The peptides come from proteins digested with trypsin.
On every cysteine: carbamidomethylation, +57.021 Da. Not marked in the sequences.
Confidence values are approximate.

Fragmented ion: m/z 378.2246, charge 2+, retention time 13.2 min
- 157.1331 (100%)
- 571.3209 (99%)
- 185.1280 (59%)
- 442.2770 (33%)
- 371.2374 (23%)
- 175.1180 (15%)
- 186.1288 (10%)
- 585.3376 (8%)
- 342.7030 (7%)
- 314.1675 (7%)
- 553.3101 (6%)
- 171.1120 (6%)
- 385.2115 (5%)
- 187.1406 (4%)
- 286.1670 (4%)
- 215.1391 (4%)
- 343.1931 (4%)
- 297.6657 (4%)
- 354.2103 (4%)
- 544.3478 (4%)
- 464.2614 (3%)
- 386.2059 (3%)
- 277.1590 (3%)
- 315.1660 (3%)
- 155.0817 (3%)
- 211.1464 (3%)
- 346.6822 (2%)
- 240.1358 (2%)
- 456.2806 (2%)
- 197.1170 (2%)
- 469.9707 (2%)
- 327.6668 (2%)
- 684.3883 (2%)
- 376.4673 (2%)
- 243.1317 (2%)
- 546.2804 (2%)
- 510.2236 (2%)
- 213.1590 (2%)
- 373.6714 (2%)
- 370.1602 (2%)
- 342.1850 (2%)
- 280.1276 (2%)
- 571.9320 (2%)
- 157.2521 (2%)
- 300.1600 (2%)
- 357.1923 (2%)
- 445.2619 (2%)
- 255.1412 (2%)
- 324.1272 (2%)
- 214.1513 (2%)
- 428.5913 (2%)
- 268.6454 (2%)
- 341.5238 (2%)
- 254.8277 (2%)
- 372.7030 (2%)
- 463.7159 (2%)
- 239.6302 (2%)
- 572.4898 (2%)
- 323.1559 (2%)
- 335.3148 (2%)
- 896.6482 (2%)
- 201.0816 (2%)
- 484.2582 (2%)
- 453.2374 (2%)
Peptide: ALEAPVR 90%
PTMs: none; Molecular formula: C33H58N10O10; Error: +1.2 ppm; Matched intensity: 75%; Cleavages seen: 5 of 6; Observed mass: 754.435 Da; Residues whose order the peaks leave open: P5-V6
Peak labels: 157.1331 = a2; 175.1180 = y1; 185.1280 = b2; 215.1391 = LE-CO internal; 243.1317 = LE internal; 277.1590 = y5-H2O(2+); 286.1670 = y5(2+); 314.1675 = b3; 342.7030 = y6(2+); 354.2103 = y3-NH3; 371.2374 = y3; 385.2115 = b4; 442.2770 = y4; 553.3101 = y5-H2O; 571.3209 = y5